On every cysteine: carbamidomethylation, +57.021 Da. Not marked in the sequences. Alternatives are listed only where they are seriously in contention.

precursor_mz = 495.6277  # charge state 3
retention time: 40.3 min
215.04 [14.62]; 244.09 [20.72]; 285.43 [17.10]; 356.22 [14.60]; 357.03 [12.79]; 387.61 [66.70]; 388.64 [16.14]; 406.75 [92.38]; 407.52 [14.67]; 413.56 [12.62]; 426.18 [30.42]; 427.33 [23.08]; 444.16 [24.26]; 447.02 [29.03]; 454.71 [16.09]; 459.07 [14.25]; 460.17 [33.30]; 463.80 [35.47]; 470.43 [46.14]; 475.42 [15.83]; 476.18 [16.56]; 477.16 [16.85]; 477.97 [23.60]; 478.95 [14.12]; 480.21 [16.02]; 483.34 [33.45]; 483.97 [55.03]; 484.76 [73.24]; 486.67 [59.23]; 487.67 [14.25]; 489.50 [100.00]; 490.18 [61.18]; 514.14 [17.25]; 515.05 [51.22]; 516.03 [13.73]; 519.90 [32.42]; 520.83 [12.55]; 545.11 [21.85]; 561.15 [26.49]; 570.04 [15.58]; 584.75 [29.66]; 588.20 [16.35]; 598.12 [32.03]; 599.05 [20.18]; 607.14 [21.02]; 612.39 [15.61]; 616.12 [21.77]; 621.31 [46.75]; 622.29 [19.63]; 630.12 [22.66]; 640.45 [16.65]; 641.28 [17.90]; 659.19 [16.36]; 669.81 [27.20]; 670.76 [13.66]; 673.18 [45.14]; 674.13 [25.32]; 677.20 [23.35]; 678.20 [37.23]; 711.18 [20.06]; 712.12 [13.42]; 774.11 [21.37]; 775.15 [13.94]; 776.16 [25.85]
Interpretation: KQDIIITGASTLPK (confidence 99%)
Modifications: none
Calculated mass: 1483.8610 Da
Mass error: +0.2 ppm
Matched intensity: 14%
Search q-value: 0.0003
Measured neutral mass: 1483.861 Da
Peak identities:
244.09	y2+
387.61	y8++
406.75	b7++
621.31	b12++
669.81	b13++ or y13-H2O++

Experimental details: Proteins were subjected to digestion with trypsin. Peptides were fragmented with CID. Fragments were measured at unit resolution, so match them within 0.5 m/z.